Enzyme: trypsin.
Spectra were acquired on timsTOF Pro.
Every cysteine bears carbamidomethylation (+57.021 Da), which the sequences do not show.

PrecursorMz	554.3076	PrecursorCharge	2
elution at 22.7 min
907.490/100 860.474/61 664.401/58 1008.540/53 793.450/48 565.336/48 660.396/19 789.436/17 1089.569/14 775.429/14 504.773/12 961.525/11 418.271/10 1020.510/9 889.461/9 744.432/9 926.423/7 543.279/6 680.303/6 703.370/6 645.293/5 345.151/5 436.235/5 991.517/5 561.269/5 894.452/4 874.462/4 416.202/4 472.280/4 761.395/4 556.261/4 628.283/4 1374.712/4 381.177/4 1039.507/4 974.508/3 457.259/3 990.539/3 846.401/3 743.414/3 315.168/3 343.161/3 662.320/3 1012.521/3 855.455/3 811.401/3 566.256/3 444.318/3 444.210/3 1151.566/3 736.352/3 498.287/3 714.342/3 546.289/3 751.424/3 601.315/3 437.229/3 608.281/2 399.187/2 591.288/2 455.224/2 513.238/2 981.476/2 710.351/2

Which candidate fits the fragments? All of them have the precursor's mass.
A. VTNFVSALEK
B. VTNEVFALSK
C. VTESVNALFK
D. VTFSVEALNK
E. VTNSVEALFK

B (VTNEVFALSK). Matched b and y ions by option: 5 for A, 11 for B, 3 for C, 3 for D and 5 for E.

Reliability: almost certain
Fragment assignments: y4 at 418.271, y5 +F at 565.336, y6 +V at 664.401, y7 +E at 793.450, y8 +N at 907.490, y9 +T at 1008.540, y9(2+) at 504.773, b3 +VTN at 315.168, b4 +E at 444.210, b5 +V at 543.279, b8 +FAL at 874.462, y7-18 at 775.429, y9-18 at 990.539, y9-17 at 991.517, int NEV at 343.161